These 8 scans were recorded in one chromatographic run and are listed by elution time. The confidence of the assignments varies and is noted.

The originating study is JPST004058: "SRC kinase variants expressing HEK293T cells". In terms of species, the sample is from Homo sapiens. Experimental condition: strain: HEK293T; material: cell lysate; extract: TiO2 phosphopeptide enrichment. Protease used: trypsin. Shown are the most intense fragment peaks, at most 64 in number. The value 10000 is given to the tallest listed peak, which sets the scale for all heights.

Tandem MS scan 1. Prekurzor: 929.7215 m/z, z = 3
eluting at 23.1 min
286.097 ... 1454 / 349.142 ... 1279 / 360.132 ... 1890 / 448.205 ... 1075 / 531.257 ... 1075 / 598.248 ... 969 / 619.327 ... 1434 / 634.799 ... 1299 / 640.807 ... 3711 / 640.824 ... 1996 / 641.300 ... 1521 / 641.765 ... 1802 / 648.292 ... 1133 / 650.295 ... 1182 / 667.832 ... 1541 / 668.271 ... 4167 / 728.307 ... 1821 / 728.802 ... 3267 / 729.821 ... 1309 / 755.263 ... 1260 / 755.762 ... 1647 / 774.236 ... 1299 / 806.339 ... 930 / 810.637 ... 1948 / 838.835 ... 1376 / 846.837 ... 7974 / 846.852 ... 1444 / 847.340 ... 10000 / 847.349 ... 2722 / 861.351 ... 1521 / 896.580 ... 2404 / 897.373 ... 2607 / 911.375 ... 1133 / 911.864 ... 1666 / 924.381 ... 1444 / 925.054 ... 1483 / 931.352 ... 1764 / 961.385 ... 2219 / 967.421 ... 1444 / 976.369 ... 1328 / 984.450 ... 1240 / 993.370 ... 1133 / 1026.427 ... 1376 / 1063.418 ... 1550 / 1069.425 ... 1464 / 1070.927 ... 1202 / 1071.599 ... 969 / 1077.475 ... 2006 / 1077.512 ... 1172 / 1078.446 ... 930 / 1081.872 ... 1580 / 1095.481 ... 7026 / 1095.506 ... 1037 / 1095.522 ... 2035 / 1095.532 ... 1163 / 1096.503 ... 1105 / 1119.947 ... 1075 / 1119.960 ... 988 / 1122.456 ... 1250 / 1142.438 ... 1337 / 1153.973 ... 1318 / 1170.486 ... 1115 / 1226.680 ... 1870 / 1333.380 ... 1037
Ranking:
#1 SSSSVTTSETQPC(cam)TPSSSDY(ph)SDLQR, 85%
#2 another sequence or form, 15%
Mods: carbamidomethylation on C13 and phosphorylation on Y20; Elemental formula: C107H172N31O52PS; Precursor error: +7.2 ppm; Explained intensity: 35%
Labelled peaks:
mz,ion
861.351,y6
976.369,y7
1063.418,y8
846.837,y14²⁺
961.385,y16²⁺
1069.425,y18²⁺
1119.947,y19²⁺
1170.486,y20²⁺
448.205,b5
650.295,b7
967.421,b10
1095.481,b11
1077.475,b11-H2O
1078.446,b11-NH3
847.340,y14²⁺ 13C

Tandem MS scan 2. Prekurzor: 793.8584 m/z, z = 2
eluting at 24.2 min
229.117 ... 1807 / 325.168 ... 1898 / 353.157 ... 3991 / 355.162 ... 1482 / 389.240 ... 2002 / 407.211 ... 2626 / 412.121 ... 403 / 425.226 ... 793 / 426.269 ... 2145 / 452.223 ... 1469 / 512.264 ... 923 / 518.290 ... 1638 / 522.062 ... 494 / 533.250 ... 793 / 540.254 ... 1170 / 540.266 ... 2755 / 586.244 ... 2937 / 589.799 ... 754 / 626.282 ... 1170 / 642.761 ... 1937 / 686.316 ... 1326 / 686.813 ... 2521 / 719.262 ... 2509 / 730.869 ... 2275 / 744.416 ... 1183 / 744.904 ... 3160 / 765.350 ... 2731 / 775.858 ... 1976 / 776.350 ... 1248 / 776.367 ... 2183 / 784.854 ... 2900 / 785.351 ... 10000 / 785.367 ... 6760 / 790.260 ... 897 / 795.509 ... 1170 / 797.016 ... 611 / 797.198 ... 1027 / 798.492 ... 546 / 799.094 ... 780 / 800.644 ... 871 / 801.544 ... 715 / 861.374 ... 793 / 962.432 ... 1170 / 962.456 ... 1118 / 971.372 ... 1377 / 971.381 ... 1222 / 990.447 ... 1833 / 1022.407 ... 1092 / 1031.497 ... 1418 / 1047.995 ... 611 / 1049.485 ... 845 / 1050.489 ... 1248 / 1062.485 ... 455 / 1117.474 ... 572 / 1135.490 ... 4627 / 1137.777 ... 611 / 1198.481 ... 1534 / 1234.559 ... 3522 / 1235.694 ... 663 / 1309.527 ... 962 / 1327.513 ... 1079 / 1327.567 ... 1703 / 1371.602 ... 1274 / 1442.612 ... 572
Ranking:
#1 GTGHVSSTY(ph)VEELK, 99%
Mods: phosphorylation on Y9; Elemental formula: C65H104N17O27P; Precursor error: -0.2 ppm; Explained intensity: 38%
Labelled peaks:
mz,ion
389.240,y3
518.290,y4
1135.490,y9
1234.559,y10
1371.602,y11
686.316,y11²⁺
765.350,y13²⁺
353.157,b4
452.223,b5
626.282,b7
1198.481,b11
1327.513,b12
1117.474,y9-H2O
355.162,b8-H2O²⁺
1309.527,b12-H2O
784.854,p-H2O²⁺
785.351,p-NH3²⁺

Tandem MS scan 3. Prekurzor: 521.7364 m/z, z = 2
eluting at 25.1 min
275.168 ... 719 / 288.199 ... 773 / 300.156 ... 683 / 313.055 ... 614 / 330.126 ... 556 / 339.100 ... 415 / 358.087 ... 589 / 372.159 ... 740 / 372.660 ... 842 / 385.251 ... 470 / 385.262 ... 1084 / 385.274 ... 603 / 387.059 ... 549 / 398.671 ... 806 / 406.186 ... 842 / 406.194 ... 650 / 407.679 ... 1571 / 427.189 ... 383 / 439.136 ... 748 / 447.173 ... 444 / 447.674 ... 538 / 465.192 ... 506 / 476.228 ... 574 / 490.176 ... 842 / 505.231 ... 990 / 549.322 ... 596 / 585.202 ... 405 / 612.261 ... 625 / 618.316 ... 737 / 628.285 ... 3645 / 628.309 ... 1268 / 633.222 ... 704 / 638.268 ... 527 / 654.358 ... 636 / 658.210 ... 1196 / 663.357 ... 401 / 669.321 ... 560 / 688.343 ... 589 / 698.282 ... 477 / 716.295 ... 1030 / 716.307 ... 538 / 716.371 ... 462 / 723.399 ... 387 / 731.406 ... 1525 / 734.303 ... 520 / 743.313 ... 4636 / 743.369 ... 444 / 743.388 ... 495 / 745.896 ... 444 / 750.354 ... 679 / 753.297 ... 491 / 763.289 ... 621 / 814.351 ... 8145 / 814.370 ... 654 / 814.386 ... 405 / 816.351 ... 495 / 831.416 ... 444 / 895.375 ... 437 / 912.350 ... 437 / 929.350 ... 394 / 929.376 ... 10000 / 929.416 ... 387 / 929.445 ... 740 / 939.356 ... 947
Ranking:
#1 LDADY(ph)PLR, 99%
Mods: phosphorylation on Y5; Elemental formula: C43H68N11O17P; Precursor error: +4.8 ppm; Explained intensity: 49%
Labelled peaks:
mz,ion
628.285,y4
743.313,y5
372.159,y5²⁺
814.351,y6
407.679,y6²⁺
929.376,y7
465.192,y7²⁺
300.156,b3
658.210,b5
398.671,y6-H2O²⁺
912.350,y7-NH3

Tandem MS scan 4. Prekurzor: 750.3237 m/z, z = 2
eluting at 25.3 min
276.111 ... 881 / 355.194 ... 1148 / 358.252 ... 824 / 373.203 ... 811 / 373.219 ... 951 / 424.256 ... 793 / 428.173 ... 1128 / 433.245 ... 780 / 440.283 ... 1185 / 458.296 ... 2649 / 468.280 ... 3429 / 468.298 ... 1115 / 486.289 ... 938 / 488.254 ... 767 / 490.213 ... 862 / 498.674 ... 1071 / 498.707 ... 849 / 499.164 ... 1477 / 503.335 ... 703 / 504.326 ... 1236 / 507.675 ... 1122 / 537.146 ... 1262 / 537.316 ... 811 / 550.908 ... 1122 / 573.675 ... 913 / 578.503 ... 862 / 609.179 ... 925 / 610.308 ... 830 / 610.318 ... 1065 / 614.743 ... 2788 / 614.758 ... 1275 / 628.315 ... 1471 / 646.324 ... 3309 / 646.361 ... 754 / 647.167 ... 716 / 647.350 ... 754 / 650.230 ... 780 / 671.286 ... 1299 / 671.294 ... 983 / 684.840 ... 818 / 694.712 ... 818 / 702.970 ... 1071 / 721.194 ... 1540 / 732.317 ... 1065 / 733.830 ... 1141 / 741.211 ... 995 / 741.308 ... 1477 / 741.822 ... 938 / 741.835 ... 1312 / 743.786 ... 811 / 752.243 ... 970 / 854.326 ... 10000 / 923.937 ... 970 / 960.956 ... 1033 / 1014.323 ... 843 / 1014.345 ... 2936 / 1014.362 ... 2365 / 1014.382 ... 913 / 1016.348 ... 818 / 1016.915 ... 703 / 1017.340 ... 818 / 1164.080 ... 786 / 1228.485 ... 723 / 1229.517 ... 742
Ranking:
#1 GTLTLC(cam)PY(ph)HSDR, 90%
Mods: carbamidomethylation on C6 and phosphorylation on Y8; Elemental formula: C60H95N18O23PS; Precursor error: +3.5 ppm; Explained intensity: 46%
Labelled peaks:
mz,ion
854.326,y6
1014.345,y7
507.675,y7²⁺
1228.485,y9
614.743,y9²⁺
671.286,y10²⁺
373.203,b4
486.289,b5
646.324,b6
498.674,y7-H2O²⁺
499.164,y7-NH3²⁺
355.194,b4-H2O
468.280,b5-H2O
628.315,b6-H2O
458.296,a5
741.308,p-H2O²⁺
741.822,p-NH3²⁺
488.254,internal-LTLC(cam)

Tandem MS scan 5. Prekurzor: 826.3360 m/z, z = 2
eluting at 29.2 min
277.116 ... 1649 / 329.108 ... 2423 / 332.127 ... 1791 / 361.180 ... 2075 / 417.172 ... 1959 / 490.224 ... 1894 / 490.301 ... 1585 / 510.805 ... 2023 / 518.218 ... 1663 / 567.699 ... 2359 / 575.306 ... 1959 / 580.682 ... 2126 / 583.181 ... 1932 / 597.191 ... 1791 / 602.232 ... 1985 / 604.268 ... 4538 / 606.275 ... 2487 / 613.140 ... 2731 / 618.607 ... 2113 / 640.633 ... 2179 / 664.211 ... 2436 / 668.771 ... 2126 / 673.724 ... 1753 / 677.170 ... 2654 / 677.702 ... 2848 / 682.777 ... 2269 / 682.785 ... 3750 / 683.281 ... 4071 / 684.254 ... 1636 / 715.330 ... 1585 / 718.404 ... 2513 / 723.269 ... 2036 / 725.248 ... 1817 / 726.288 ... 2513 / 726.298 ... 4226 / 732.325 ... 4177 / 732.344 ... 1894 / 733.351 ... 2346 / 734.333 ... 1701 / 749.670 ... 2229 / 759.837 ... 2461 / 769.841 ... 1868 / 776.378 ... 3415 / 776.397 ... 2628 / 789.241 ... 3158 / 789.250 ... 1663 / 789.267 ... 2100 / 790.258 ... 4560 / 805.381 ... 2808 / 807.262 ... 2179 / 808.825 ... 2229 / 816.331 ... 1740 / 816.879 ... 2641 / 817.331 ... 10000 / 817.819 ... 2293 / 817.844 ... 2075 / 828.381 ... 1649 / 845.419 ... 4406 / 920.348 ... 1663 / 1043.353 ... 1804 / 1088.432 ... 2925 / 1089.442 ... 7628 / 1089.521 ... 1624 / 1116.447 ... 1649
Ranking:
#1 EASFEY(ph)LQNEGER, 99%
Mods: phosphorylation on Y6; Elemental formula: C67H99N18O29P; Precursor error: +0.7 ppm; Explained intensity: 29%
Labelled peaks:
mz,ion
361.180,y3
490.224,y4
604.268,y5
732.325,y6
845.419,y7
1088.432,y8
682.777,y10²⁺
726.298,y11²⁺
807.262,b6
920.348,b7
828.381,y7-NH3
417.172,b4-H2O
789.250,b6-H2O
817.331,p-H2O²⁺
817.819,p-NH3²⁺

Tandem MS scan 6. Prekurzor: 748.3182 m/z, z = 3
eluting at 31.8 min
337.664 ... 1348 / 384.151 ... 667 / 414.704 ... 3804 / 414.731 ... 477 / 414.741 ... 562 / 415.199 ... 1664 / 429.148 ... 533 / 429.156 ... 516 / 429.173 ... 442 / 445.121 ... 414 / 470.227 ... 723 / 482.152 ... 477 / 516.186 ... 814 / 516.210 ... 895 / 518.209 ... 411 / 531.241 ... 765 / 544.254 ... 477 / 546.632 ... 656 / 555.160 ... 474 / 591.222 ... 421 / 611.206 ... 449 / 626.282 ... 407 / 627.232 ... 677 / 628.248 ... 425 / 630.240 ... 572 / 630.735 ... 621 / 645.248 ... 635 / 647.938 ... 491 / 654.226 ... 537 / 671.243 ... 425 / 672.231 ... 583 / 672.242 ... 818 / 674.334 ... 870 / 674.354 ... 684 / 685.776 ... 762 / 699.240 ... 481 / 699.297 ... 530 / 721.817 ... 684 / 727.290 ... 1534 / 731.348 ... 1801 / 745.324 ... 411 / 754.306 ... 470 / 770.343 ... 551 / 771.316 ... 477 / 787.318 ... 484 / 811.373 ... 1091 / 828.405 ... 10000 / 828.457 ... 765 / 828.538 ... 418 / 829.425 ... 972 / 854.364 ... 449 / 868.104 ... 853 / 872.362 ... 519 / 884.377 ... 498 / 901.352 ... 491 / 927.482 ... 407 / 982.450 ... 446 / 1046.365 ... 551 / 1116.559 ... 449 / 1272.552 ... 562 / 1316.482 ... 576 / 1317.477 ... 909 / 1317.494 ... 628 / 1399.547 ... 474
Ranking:
#1 AENNSEVGASGY(ph)GVPGPTWDR, 80%
#2 AENNSEVGAS(ph)GYGVPGPTWDR, 5%
Labelled peaks (first sequence):
mz,ion
674.334,y5
337.664,y5²⁺
731.348,y6
828.405,y7
414.704,y7²⁺
927.482,y8
721.817,y13²⁺
429.173,b4
516.210,b5
645.248,b6
872.362,b9
1316.482,b13
811.373,y7-NH3
627.232,b6-H2O
727.290,b7-NH3
854.364,b9-H2O
1317.477,b13 13C
1317.494,b13 13C

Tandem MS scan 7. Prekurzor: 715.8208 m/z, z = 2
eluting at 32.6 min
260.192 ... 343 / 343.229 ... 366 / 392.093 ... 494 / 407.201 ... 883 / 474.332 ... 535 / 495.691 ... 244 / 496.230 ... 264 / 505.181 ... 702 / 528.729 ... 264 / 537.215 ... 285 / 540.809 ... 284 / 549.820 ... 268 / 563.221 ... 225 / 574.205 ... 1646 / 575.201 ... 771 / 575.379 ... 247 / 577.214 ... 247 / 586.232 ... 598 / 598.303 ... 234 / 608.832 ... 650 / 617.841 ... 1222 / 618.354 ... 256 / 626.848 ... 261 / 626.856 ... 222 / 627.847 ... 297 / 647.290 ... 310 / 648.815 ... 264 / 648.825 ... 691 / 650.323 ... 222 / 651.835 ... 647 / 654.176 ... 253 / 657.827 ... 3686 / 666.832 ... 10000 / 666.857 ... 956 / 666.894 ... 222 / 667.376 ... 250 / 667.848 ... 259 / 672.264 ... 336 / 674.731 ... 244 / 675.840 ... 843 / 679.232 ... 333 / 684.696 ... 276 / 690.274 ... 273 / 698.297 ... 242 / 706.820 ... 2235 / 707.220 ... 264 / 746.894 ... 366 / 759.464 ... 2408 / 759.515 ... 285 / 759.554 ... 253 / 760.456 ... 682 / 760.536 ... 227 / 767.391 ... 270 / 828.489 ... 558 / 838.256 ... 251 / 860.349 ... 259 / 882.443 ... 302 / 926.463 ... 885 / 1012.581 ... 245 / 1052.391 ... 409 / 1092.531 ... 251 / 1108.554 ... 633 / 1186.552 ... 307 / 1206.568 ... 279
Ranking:
#1 HSS(ph)IS(ph)PSTLTLK, 65%
#2 HS(ph)SIS(ph)PSTLTLK, 30%
Labelled peaks (first sequence):
mz,ion
260.192,y2
474.332,y4
575.379,y5
759.464,y7
926.463,y8
647.290,y11²⁺
392.093,b3
505.181,b4
586.232,b10²⁺
343.229,y3-H2O
828.489,y8-H3PO4
1108.554,y10-H3PO4
598.303,y11-H3PO4²⁺
407.201,b4-H3PO4
574.205,b5-H3PO4
654.176,b5-H2O
838.256,b7-H2O
1052.391,b9-H2O
577.214,b10-H2O²⁺
1186.552,b11-H3PO4
666.832,p-H3PO4²⁺
706.820,p-H2O²⁺

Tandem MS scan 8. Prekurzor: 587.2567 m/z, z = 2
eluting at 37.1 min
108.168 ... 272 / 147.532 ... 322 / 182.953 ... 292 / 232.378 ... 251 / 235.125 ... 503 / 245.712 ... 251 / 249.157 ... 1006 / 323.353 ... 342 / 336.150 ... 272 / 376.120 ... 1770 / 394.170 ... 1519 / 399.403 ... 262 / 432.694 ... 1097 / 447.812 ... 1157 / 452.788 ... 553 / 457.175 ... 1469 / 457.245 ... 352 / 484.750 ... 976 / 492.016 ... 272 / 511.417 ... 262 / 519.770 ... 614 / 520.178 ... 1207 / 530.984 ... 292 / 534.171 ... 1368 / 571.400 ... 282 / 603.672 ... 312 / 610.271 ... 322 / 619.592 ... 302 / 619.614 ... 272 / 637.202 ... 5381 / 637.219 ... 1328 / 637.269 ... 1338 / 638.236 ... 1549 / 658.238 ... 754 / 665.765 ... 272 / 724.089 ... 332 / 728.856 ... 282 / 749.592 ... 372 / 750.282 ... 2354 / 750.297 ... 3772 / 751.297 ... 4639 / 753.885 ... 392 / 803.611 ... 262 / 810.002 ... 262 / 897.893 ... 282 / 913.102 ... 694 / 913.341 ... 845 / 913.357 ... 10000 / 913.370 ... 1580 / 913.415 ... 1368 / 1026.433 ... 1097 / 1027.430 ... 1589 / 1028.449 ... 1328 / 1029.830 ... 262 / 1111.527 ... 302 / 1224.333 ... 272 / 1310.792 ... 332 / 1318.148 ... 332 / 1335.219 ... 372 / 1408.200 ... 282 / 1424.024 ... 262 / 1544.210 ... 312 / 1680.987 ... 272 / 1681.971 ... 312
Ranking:
#1 FLYLY(ph)C(cam)SK, 99%
Mods: phosphorylation on Y5 and carbamidomethylation on C6; Elemental formula: C53H77N10O16PS; Precursor error: +0.9 ppm; Explained intensity: 36%
Labelled peaks:
mz,ion
394.170,y3
637.202,y4
750.282,y5
913.357,y6
457.175,y6²⁺
1026.433,y7
520.178,internal-YLY(ph)